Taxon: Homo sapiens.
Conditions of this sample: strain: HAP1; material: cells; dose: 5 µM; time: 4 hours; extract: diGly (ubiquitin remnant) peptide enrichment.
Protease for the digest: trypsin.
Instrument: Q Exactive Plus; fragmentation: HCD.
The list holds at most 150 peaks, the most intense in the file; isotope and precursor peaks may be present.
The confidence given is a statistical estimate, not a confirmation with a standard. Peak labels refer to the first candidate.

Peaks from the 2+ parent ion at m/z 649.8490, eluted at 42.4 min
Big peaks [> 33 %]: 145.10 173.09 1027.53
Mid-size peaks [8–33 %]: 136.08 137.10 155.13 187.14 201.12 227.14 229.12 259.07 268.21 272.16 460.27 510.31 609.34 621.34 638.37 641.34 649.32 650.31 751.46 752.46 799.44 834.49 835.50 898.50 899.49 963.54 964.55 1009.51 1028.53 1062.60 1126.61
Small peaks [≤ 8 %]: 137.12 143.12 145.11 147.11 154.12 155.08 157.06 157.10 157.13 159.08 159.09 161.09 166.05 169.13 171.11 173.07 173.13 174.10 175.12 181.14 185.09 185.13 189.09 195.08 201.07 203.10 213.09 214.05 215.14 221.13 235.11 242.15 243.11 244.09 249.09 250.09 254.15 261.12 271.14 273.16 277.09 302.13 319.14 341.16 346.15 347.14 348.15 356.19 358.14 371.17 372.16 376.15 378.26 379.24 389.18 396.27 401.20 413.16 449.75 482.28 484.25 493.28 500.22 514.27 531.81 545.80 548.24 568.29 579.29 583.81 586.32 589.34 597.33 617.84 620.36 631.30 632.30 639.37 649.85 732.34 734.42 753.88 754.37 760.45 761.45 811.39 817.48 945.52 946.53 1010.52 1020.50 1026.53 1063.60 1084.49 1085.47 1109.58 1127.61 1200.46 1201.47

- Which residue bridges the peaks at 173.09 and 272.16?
  The residue matching the gap of 99.07 is valine (V), residue mass 99.07.

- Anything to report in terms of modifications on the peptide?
  Yes, oxidation on M5 and a heavy SILAC label on K11.

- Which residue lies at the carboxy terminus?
  Lysine, symbol K.

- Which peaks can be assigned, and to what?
  m/z 155.13: y1 +K(+8.01)
m/z 268.21: y2 +L
m/z 396.27: y3 +Q
m/z 510.31: y4 +N
m/z 638.37: y5 +Q
m/z 751.46: y6 +L
m/z 898.50: y7 +M(+15.99)
m/z 449.75: y7²⁺
m/z 1027.53: y8 +E
m/z 514.27: y8²⁺
m/z 1126.61: y9 +V
m/z 173.09: b2 +TA
m/z 272.16: b3 +V
m/z 401.20: b4 +E
m/z 548.24: b5 +M(+15.99)
m/z 137.12: y1-H2O
m/z 378.26: y3-H2O
m/z 379.24: y3-NH3
m/z 493.28: y4-NH3
m/z 621.34: y5-NH3
m/z 834.49: y7-CH4SO
m/z 963.54: y8-CH4SO
m/z 1062.60: y9-CH4SO
m/z 1109.58: y9-NH3
m/z 155.08: b2-H2O
m/z 254.15: b3-H2O
m/z 597.33: b6-CH4SO
m/z 145.10: a2
m/z 641.34: prec-NH3²⁺
m/z 143.12: int. AV-CO
m/z 171.11: int. AV
m/z 201.12: int. VE-CO
m/z 229.12: int. VE
m/z 242.15: int. LQ
m/z 243.11: int. QN
m/z 249.09: int. EM(+15.99)-CO
m/z 259.07: int. EM(+15.99)-H2O
m/z 277.09: int. EM(+15.99)
m/z 358.14: int. VEM(+15.99)-H2O
m/z 371.17: int. QNQ
m/z 376.15: int. VEM(+15.99)
m/z 389.18: int. M(+15.99)LQ
m/z 484.25: int. LQNQ
m/z 174.10: b2+i
m/z 273.16: b3+i
m/z 639.37: y5+i
m/z 752.46: y6+i
m/z 835.50: y7-CH4SO+i
m/z 899.49: y7+i
m/z 964.55: y8-CH4SO+i
m/z 1028.53: y8+i
m/z 1063.60: y9-CH4SO+i
m/z 1127.61: y9+i

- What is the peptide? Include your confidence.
  TAVEM(+15.99)LQNQLK(+8.01)
Estimated probability: 99%

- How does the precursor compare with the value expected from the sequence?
  Computed m/z 649.8468, giving +3.3 ppm error.

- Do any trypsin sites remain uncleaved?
  Zero.

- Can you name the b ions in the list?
  b2, b3, b4 and b5.

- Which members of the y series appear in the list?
  y1, y2, y3, y4, y5, y6, y7, y8 and y9.